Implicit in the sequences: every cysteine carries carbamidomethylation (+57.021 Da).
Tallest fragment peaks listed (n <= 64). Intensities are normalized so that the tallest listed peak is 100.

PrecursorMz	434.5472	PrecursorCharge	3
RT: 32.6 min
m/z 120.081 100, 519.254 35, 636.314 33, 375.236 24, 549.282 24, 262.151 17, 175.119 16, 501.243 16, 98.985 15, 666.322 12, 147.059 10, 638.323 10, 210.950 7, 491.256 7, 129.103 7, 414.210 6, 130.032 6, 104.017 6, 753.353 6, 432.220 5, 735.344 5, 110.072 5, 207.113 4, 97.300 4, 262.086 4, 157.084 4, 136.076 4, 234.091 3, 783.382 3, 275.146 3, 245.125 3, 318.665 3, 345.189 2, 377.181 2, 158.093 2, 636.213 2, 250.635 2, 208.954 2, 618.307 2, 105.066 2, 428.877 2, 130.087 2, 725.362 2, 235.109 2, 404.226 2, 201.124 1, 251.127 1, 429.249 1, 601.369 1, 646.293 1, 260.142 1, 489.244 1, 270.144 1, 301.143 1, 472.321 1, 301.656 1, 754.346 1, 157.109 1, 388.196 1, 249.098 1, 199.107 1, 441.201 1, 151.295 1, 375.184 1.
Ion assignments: 175.119: y(1) +R | 549.282: y(4) +VQM(ox) | 275.146: y(4)^2 | 199.107: b(2) +TP | 638.323: b(6) | 753.353: b(7) +D | 377.181: b(7)^2 | 157.109: y(1)-H2O | 158.093: y(1)-NH3 | 646.293: y(5)-H2O | 735.344: b(7)-H2O | 725.362: a(7) | 428.877: p-NH3^3
Suggested sequence: TPEGRPDVQM(ox)R
Confidence: 60%
Runners-up: TSARYSSGTQSR isolated at M+1 - 15%; other - 25%
Precursor neutral mass: 1300.620 Da

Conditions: The digestion used trypsin. Spectra were acquired on Q Exactive.